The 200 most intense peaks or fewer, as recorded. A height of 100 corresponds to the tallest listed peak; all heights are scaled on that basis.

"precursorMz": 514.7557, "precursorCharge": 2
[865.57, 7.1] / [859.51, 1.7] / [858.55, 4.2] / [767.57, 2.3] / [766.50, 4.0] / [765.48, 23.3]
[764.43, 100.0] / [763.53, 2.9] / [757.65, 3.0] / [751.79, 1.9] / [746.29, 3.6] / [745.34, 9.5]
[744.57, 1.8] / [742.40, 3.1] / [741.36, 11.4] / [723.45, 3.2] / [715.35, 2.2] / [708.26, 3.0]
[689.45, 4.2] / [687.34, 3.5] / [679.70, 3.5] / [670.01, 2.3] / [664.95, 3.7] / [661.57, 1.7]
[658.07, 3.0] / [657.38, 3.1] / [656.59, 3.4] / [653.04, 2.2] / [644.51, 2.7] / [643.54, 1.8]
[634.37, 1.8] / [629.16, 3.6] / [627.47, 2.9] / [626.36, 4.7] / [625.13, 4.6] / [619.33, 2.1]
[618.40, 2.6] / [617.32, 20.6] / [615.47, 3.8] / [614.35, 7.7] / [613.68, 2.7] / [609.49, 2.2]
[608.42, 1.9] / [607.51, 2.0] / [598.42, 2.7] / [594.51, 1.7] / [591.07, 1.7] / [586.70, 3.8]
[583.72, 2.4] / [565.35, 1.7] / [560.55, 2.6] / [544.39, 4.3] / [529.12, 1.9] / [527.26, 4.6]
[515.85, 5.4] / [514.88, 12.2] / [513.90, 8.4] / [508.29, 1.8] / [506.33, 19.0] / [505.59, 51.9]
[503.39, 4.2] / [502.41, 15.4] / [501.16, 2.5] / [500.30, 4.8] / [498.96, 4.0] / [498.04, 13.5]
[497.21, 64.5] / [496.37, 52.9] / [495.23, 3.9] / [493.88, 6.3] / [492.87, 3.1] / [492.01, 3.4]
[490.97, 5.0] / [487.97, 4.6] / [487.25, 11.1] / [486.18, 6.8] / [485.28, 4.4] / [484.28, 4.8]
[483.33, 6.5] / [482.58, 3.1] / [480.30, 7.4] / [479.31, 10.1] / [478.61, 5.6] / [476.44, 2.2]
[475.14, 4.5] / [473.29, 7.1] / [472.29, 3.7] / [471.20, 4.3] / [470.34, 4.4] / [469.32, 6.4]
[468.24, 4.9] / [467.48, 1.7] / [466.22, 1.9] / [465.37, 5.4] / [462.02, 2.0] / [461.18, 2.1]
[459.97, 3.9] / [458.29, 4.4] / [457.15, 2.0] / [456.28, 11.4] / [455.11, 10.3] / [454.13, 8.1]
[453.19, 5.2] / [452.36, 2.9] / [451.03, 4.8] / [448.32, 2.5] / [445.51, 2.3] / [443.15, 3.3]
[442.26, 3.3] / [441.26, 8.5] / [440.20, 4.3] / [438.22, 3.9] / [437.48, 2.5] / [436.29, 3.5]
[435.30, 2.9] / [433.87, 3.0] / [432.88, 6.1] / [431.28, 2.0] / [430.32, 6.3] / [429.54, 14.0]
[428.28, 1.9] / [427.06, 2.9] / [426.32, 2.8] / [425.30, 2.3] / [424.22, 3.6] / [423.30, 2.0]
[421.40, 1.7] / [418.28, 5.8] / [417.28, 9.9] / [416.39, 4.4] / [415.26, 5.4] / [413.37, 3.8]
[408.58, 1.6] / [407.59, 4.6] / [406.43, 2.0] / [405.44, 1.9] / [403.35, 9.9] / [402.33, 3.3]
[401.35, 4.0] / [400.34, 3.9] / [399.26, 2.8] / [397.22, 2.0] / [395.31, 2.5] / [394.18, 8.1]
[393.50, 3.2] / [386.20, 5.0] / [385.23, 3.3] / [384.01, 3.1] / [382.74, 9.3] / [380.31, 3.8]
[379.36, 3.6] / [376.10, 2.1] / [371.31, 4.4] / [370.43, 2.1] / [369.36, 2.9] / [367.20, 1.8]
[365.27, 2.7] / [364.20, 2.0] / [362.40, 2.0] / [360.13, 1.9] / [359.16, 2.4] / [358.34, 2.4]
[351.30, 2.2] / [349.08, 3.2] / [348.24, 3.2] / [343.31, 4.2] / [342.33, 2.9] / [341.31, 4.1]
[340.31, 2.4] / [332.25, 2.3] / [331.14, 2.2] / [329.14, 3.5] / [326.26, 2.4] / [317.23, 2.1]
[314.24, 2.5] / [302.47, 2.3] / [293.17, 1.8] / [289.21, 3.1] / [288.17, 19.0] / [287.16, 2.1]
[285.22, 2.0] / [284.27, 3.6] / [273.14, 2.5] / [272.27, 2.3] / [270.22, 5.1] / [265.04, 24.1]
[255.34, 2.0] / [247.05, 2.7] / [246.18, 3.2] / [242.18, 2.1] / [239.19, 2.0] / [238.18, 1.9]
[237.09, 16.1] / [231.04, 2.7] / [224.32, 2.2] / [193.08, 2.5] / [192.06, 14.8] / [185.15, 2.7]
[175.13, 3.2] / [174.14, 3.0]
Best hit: YTFDVDLR - firm
Modified residues: none
Chemical formula: C47H69N11O15
Error: -0.6 ppm
Bonds covered: 6 of 7
Measured neutral mass: 1027.497 Da
Ions assigned: y(6)+ (764.43) | parent-H2O++ (505.59) | b(2)+ (265.04) | y(6)+ iso1 (765.48) | y(5)+ (617.32) | y(2)+ (288.17) | a(2)+ (237.09) | y(4)+ (502.41) | b(6)+ (741.36) | y(3)+ (403.35) | y(6)++ (382.74) | b(3)-H2O+ (394.18) | b(5)+ (626.36) | b(4)+ (527.26) | y(4)+ iso1 (503.39) | y(1)+ (175.13) | b(6)+ iso1 (742.40) | y(5)+ iso1 (618.40) | b(3)-H2O+ iso1 (395.31)

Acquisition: Protein digestion was performed with trypsin. Measured on LTQ Orbitrap Velos (CID). The fragment scans are low resolution (about ±0.5 m/z).